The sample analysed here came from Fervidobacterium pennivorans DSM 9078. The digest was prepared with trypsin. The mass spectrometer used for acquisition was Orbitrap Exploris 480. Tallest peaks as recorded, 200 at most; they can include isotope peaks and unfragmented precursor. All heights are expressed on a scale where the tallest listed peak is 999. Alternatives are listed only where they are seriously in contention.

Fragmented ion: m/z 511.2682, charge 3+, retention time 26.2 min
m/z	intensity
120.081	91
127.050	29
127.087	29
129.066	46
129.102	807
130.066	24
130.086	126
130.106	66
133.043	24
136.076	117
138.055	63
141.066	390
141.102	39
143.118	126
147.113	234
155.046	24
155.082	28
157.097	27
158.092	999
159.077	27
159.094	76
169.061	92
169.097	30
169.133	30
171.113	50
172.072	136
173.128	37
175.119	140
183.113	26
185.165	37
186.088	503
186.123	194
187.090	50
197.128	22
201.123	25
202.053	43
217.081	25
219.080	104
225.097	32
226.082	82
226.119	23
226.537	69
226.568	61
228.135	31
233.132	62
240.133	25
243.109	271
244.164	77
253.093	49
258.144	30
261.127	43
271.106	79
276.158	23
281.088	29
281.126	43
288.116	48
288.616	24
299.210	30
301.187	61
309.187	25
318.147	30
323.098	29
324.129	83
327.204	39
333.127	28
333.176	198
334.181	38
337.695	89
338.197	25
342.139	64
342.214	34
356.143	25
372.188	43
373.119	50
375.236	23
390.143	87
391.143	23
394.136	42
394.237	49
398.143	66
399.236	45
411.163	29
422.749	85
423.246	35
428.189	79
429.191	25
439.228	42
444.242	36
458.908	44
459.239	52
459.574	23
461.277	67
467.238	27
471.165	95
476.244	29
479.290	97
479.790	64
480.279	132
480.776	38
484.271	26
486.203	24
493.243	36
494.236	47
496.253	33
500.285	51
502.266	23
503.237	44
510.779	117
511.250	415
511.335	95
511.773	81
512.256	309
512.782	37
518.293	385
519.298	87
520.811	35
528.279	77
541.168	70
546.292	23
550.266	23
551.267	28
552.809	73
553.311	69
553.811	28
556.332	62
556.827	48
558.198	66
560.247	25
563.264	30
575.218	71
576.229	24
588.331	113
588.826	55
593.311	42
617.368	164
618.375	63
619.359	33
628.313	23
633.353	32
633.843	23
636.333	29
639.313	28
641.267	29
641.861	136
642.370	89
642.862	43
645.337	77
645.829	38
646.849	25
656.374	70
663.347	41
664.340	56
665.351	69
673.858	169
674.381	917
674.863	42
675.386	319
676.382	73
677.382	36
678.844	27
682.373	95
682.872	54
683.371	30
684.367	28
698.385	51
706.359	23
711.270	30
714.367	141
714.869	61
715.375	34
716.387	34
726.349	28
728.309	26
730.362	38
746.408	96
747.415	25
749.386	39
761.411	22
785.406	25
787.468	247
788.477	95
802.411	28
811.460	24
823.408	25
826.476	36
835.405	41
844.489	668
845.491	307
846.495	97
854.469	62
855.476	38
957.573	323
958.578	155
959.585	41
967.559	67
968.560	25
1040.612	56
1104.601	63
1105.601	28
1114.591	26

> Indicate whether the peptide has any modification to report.
Yes, the peptide has oxidation on M6.

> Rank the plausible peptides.
NAGNAM(+15.99)LGIGVGKGEK (firm, 99%)

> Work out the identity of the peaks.
y1 (147.113), y2 (276.158), y3 (333.176), y4 (461.277), y5 (518.293), y6 (617.368), y6^2 (309.187), y7 (674.381), y7^2 (337.695), y8 (787.468), y8^2 (394.237), y9 (844.489), y9^2 (422.749), y10 (957.573), y10^2 (479.290), y11 (1104.601), y11^2 (552.809), y12^2 (588.331), y14^2 (673.858), b2 (186.088), b3 (243.109), b5 (428.189), b6 (575.218), y1-H2O (129.102), y1-NH3 (130.086), y2-H2O (258.144), y2-NH3^2 (130.066), y4-NH3 (444.242), y5-H2O (500.285), y7-H2O (656.374), y9-H2O (826.476), y11-CH4SO (1040.612), y11-CH4SO^2 (520.811), y14-CH4SO^2 (641.861), y14-NH3^2 (665.351), b2-NH3 (169.061), b3-H2O (225.097), b3-NH3 (226.082), b5-NH3 (411.163), b6-NH3 (558.198), b8-NH3 (728.309), a2 (158.092), internal AG (129.066), internal LG-CO (143.118), internal GV (157.097), internal LG (171.113), internal GN (172.072), internal GK (186.123), internal AM(+15.99) (219.080), internal GIG (228.135), internal M(+15.99)L-CO (233.132), internal M(+15.99)L (261.127), internal M(+15.99)LG (318.147), internal GIGV (327.204), internal GVGK (342.214), internal GKGE (372.188), internal GNAM(+15.99) (390.143), y1-H2O isotope (130.106), a2 isotope (159.094), b2 isotope (187.090), y3 isotope (334.181), y7^2 isotope (338.197), internal GNAM(+15.99) isotope (391.143), y9^2 isotope (423.246), b5 isotope (429.191), y10^2 isotope (479.790), y5 isotope (519.298), y11^2 isotope (553.311), y11^2 2nd isotope (553.811), y6 isotope (618.375), y7 isotope (675.386), y8 isotope (788.477), y9 isotope (845.491), y9 2nd isotope (846.495), y10 isotope (958.578), y10 2nd isotope (959.585), y11 isotope (1105.601)

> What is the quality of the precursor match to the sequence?
Compared with the calculated m/z (511.2681), the error amounts to +0.2 ppm.